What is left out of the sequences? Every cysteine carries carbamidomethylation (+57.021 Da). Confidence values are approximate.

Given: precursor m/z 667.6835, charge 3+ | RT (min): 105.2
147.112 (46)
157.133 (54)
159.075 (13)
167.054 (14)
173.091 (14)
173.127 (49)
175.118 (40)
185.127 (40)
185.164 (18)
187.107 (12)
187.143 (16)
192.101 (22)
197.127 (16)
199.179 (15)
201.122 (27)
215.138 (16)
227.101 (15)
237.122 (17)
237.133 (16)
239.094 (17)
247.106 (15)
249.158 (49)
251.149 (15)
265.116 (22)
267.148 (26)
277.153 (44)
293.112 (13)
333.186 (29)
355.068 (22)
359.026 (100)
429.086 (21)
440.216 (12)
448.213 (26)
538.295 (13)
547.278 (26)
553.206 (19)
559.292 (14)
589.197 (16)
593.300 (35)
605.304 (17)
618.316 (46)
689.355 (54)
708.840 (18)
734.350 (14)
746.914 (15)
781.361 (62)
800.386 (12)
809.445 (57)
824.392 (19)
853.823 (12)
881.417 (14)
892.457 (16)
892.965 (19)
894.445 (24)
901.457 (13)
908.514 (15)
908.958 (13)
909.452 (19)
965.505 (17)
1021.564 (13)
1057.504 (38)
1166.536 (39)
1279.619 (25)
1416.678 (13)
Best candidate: LASTLVHLGEYQAAVDSAR (99%)
Modified residues: none | Precursor error: -2.0 ppm | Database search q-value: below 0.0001 | Source protein: Clathrin heavy chain (CLTCL1, A0A671YFT7) | Position in protein: 1227-1245
Assignments: y1 = 175.118, y3 = 333.186, y4 = 448.213, y5 = 547.278, y6 = 618.316, y7 = 689.355, y11 = 1166.536, y12 = 1279.619, y13 = 1416.678, y13 2+ = 708.840, y17 2+ = 908.958, b2 = 185.127, b10 = 1021.564, y8-NH3 = 800.386, a2 = 157.133, y17 2+ 13C = 909.452

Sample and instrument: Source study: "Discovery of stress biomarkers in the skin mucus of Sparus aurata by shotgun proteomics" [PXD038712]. The sample material stems from Sparus aurata. Cleavage enzyme: trypsin. For these measurements the instrument was Q Exactive.